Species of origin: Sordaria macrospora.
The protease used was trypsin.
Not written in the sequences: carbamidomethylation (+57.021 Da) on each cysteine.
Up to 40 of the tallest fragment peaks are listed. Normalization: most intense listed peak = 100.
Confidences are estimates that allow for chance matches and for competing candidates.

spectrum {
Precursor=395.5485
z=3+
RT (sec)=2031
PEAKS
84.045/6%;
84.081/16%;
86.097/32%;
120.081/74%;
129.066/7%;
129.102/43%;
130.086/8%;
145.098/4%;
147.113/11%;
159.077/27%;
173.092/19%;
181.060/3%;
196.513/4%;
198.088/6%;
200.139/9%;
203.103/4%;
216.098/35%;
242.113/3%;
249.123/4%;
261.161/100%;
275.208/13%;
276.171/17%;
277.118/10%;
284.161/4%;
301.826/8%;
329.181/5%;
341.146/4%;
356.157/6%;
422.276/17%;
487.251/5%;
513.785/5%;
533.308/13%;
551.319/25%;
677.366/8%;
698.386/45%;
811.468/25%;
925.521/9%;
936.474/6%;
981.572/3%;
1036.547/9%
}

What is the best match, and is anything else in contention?
SATNLFEFKK (99%)

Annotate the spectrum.
- 147.11: y1
- 275.21: y2
- 422.28: y3
- 551.32: y4
- 698.39: y5
- 811.47: y6
- 925.52: y7
- 513.79: y8(2+)
- 159.08: b2
- 487.25: b5
- 129.10: y1-H2O
- 130.09: y1-NH3
- 533.31: y4-H2O
- 242.11: b3-H2O
- 356.16: b4-H2O
- 145.10: int. AT-CO
- 173.09: int. AT
- 198.09: int. TN-H2O
- 216.10: int. TN
- 249.12: int. FE-CO
- 261.16: int. LF
- 276.17: int. FK
- 277.12: int. FE
- 329.18: int. TNL
- 84.05: Imm-E-H2O
- 84.08: Imm-K-NH3
- 86.10: Imm-L/I
- 120.08: Imm-F

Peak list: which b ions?
b2 and b5.

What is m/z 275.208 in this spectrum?
The m/z 275.208 peak is y2, meaning the last 2 residues (KK), charge 1+.

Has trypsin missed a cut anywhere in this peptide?
1 left uncut: after K9.

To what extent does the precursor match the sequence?
The theoretical value, m/z 395.5485, yields a relative error of 0.0 ppm.